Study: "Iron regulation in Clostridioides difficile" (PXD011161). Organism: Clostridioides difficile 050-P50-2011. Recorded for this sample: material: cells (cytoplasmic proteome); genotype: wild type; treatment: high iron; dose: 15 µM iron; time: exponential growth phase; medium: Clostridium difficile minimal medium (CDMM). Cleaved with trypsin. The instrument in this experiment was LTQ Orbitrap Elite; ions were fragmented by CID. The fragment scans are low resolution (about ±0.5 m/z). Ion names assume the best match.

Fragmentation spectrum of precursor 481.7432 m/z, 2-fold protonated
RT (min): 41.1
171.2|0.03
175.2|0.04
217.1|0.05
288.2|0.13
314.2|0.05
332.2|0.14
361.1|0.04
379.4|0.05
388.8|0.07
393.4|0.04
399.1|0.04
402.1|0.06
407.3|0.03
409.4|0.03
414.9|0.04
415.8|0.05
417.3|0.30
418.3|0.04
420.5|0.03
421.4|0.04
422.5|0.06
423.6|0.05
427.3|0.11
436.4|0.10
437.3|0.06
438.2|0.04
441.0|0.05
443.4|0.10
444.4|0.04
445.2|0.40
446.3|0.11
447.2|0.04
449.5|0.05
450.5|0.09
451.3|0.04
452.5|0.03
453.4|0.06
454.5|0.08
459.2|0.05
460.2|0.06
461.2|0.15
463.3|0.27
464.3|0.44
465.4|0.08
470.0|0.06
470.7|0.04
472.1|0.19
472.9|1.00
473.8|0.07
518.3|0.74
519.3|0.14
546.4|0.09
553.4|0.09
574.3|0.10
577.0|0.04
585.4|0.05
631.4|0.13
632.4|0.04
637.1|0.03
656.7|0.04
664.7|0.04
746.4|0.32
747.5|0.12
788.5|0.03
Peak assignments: {"y1": 175.2, "b2": 217.1, "y2": 288.2, "b3-H2O": 314.2, "b3": 332.2, "y3": 417.3, "y3 13C": 418.3, "b4-H2O": 427.3, "b4": 445.2, "b4 13C": 446.3, "parent-H2O++": 472.9, "y4": 518.3, "y4 13C": 519.3, "b5": 546.4, "y5": 631.4, "y5 13C": 632.4, "y6": 746.4, "y6 13C": 747.5, "b7": 788.5}
Interpretation: N[+0.9840]TDITELR 99%
Molecular formula: C39H67N11O17
Share of listed intensity explained: 55%
Backbone bonds with an ion: 6 of 7
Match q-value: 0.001
Observed mass: 961.472 Da